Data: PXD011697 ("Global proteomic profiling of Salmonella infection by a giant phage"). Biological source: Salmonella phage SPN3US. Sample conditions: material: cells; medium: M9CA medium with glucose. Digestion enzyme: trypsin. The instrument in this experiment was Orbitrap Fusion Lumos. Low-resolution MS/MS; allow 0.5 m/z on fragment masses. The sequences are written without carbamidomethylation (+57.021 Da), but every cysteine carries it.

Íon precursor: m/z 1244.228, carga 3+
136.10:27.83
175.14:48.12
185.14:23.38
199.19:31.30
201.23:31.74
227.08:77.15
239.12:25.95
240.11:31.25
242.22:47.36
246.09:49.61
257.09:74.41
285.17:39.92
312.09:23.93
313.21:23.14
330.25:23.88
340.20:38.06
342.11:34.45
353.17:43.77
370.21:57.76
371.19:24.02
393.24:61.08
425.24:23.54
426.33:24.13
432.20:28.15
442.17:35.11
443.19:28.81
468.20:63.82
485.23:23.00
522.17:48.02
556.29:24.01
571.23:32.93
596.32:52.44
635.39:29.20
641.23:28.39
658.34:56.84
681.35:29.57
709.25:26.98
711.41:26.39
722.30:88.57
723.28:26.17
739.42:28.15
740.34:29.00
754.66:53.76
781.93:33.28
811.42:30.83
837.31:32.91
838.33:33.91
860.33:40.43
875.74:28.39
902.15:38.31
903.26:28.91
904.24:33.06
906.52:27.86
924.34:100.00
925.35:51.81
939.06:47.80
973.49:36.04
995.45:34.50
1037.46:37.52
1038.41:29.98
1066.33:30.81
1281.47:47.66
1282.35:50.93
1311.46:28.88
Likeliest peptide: NAVM[Oxidation]VAHYYTDPEIQQLAEETGGCISDSLEM[Oxidation]AR
Confidence: high, 99%
Calculated mass: 3729.6597 Da
Share of listed intensity explained: 43%
Cleavages seen: 16 of 32
Residues the ladder does not order: N1-V3, V5-H7, Y8-D11, P12-Q16, A18-T21, G22-C24
Interpreted peaks: Y immonium = 136.10, y1 = 175.14, y2 = 246.09, a3 = 257.09, b3 = 285.17, b7++ = 370.21, y3 = 393.24, b4 = 432.20, y4 = 522.17, y5 = 635.39, b11++ = 641.23, a7 = 711.41, y6 = 722.30, y6 13C = 723.28, b7 = 739.42, y7 = 837.31, y8 = 924.34, y8 13C = 925.35, b16++ = 939.06, b17++ = 995.45, y9 = 1037.46, y9 13C = 1038.41, b11 = 1281.47, y12 = 1311.46